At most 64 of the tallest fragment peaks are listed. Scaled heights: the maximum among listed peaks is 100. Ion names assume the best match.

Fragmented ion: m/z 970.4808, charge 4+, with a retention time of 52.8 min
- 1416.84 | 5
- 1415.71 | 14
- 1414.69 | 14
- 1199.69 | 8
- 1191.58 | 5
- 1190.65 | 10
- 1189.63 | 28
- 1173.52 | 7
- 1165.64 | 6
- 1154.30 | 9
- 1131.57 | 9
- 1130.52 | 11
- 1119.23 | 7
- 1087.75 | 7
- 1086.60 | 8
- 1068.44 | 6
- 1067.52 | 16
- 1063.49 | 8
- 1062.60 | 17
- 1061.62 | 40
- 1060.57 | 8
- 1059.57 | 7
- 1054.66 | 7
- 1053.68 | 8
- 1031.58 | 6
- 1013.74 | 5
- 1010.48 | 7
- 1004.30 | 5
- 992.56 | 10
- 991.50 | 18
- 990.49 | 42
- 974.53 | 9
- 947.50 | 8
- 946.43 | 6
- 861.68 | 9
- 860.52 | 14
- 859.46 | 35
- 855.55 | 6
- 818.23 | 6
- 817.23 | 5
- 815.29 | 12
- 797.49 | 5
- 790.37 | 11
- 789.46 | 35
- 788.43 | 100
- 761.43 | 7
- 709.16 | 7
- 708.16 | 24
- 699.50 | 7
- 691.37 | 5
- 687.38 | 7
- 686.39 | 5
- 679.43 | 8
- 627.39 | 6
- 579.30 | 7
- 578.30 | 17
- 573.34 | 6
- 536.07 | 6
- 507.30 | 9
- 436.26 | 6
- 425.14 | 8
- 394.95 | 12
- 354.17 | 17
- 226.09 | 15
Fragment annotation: 394.95 = y8++, 436.26 = y4, 507.30 = y5, 573.34 = b5, 578.30 = y6, 579.30 = y6 13C, 686.39 = b6, 691.37 = y7, 708.16 = y14++, 788.43 = y8, 789.46 = y8 13C, 815.29 = b7, 859.46 = y9, 860.52 = y9 13C, 946.43 = b8, 974.53 = b19-H2O++, 990.49 = y10, 991.50 = y10 13C, 1059.57 = b9, 1061.62 = y11, 1062.60 = y11 13C, 1119.23 = b22++, 1130.52 = b10, 1131.57 = b10 13C, 1189.63 = y12, 1190.65 = y12 13C, 1414.69 = y14, 1415.71 = y14 13C
Sequence: VDKETLEMLASLGMSDTSGISAVEPQQAMAPIAAFGGR - high, 90%
Chemical formula: C165H272N44O57S3 | Theoretical neutral mass: 3877.8900 Da | Precursor mass error: +1.1 ppm | Backbone bonds with an ion: 17 of 37 | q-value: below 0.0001 | Source protein: Small ribosomal subunit protein eS17y (RPS17B, Q9SJ36) | Protein's organism: Arabidopsis thaliana | Observed mass: 3877.894 Da

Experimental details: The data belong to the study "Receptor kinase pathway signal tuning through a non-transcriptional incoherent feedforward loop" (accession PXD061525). The sample originates from Arabidopsis thaliana. Conditions of this sample: treatment: CLE45 peptide; material: roots; dose: 20 nM; time: 3 h treatment; extract: anti-GFP immunoprecipitate, gel lane 15-250 kDa. The protein sample was treated with trypsin for digestion. The peptides were measured on Orbitrap Fusion. MS2 resolution: low (0.5 m/z tolerance).